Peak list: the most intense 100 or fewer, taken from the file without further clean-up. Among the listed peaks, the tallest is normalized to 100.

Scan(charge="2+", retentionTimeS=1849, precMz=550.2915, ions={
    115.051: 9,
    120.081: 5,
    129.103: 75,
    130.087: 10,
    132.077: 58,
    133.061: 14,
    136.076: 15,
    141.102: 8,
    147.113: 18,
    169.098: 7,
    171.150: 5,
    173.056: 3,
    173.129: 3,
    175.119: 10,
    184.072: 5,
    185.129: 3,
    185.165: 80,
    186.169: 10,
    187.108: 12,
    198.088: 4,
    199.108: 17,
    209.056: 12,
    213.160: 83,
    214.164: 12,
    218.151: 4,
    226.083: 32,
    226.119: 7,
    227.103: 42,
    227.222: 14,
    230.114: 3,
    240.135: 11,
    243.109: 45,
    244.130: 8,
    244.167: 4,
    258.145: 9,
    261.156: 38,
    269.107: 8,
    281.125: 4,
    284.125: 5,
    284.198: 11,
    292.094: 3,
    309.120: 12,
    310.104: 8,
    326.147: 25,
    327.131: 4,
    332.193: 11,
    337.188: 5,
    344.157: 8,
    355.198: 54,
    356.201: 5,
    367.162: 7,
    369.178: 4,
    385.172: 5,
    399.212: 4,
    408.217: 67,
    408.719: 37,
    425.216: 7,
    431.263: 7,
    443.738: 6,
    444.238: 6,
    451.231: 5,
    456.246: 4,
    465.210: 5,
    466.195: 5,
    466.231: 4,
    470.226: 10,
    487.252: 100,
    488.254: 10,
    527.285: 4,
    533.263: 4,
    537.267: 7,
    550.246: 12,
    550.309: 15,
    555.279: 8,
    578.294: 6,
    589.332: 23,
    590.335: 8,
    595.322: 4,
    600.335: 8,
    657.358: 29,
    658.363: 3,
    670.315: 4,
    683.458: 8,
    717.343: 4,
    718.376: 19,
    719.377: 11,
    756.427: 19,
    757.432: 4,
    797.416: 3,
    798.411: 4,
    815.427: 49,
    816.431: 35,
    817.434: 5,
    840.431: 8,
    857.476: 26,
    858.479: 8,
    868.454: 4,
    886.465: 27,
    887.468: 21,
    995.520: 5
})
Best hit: NQTVGLPEKN
Match confidence: confident
Molecular formula: C46H78N14O17; Theoretical neutral mass: 1098.5669 Da; Backbone bonds with an ion: 7 of 9; Species: Danio rerio; Measured neutral mass: 1098.568 Da
Peak identities: y_1-H2O+ (115.05); y_1+ (133.06); b_2-NH3+ (226.08); int. TVG-H2O (240.14); b_2+ (243.11); y_2-NH3+ (244.13); int. TVG (258.15); y_2+ (261.16); b_3-H2O+ (326.15); b_3-NH3+ (327.13); int. PEK-H2O (337.19); b_3+ (344.16); int. PEK (355.20); int. PEK M+1 (356.20); b_4-H2O+ (425.22); y_4-NH3+ (470.23); y_4+ (487.25); y_4+ M+1 (488.25); b_6-H2O+ (595.32); y_5+ (600.34); y_6+ (657.36); y_6+ M+1 (658.36); y_7+ (756.43); y_7+ M+1 (757.43); y_8+ (857.48); y_8+ M+1 (858.48)

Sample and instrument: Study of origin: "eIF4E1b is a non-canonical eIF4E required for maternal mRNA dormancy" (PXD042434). The sample analysed here came from Danio rerio. Digestion: trypsin. Ions fragmented via HCD.